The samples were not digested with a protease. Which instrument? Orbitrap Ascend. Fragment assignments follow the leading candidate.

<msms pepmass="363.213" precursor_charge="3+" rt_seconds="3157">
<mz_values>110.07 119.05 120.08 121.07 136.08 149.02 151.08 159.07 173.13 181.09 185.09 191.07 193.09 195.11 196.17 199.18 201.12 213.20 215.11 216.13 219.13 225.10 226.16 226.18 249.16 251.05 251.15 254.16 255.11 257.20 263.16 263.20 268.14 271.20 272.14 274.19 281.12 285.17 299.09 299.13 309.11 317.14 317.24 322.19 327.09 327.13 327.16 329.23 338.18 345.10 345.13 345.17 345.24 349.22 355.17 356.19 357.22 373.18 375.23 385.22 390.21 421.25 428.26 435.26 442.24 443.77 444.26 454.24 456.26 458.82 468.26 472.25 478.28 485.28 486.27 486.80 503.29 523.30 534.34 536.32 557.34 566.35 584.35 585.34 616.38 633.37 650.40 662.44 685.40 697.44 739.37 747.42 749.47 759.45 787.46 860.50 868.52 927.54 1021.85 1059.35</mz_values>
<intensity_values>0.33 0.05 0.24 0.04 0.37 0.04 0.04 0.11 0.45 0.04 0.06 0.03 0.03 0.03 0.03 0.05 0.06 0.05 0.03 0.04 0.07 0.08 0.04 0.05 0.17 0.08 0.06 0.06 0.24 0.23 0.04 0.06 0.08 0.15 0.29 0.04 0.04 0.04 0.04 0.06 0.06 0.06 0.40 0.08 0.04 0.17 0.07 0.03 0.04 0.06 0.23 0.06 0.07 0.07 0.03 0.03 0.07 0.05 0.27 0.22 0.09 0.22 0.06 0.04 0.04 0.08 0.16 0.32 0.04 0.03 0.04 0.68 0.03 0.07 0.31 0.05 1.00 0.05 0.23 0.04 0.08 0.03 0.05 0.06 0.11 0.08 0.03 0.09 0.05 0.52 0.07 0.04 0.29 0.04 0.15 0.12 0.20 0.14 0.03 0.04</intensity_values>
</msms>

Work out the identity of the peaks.
219.13 -> y2; 375.23 -> y3; 503.29 -> y4; 616.38 -> y5; 272.14 -> b2; 385.22 -> b3; 472.25 -> b4; 585.34 -> b5; 201.12 -> y2-H2O; 485.28 -> y4-H2O; 486.27 -> y4-NH3; 685.40 -> y6-H2O; 255.11 -> b2-NH3; 454.24 -> b4-H2O; 357.22 -> a3; 444.26 -> a4; 557.34 -> a5

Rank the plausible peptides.
1. DRISLQRSL - high, 99%

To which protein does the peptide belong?
Polypeptide N-acetylgalactosaminyltransferase 6 (GALNT6, Q8NCL4), residues 148 to 156.